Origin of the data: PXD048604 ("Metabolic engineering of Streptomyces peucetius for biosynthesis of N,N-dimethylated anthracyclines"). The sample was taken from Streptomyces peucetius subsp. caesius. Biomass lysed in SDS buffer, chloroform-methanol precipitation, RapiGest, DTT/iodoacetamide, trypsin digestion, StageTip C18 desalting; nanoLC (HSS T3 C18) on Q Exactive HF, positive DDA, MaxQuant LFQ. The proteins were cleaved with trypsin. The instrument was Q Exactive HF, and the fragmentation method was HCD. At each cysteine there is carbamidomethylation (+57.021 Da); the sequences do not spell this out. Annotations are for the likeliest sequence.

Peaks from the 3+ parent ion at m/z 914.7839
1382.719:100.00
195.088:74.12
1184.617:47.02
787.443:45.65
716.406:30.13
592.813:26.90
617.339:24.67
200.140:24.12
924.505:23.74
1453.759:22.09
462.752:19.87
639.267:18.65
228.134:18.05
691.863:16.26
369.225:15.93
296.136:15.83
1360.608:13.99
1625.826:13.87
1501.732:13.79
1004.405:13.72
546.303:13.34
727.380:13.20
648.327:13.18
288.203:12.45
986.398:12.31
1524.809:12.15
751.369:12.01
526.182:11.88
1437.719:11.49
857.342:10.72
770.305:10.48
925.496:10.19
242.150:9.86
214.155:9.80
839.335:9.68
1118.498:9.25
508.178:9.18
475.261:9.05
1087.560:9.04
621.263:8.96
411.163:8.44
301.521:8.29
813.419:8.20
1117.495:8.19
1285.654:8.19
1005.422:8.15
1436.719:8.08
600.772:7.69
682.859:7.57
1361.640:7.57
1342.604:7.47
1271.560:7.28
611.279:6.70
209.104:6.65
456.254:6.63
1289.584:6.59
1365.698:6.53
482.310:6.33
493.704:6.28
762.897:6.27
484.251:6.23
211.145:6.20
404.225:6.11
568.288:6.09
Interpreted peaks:
m/z 1382.719: y13
m/z 195.088: b2
m/z 1184.617: y11
m/z 787.443: y8
m/z 716.406: y7
m/z 592.813: y11^2+
m/z 617.339: y6
m/z 924.505: y9
m/z 1453.759: y14
m/z 462.752: y9^2+
m/z 639.267: b6
m/z 691.863: y13^2+
m/z 296.136: b3
m/z 1360.608: b13
m/z 1625.826: y16
m/z 1004.405: b9
m/z 546.303: y5
m/z 727.380: y14^2+
m/z 986.398: b9-H2O
m/z 1524.809: y15
m/z 526.182: b5
m/z 1437.719: y14-NH3 iso1
m/z 857.342: b8
m/z 770.305: b7
m/z 242.150: internal-AVA
m/z 839.335: b8-H2O
m/z 1118.498: b10 iso1
m/z 508.178: b5-H2O
m/z 475.261: y4
m/z 1087.560: y10
m/z 621.263: b6-H2O
m/z 411.163: b4
m/z 813.419: y16^2+
m/z 1117.495: b10
m/z 1285.654: y12
m/z 1436.719: y14-NH3
m/z 600.772: b11-H2O^2+
m/z 682.859: y13-H2O^2+
m/z 1342.604: b13-H2O
m/z 1271.560: b12-H2O
m/z 611.279: a6
m/z 209.104: internal-HA
m/z 1289.584: b12
m/z 1365.698: y13-NH3
m/z 493.704: b9-H2O^2+
m/z 762.897: y15^2+
m/z 404.225: y3
m/z 568.288: internal-PYHAV
Proposed sequence: GHTDDLMSFLTAAPTPYHAVAAATQR (99%)
Calculated mass: 2741.3231 Da; Precursor mass error: +2.4 ppm; Bonds covered: 22 of 25; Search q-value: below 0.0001; Neutral mass: 2741.330 Da; Residues the ladder does not order: G1-H2, T24-R26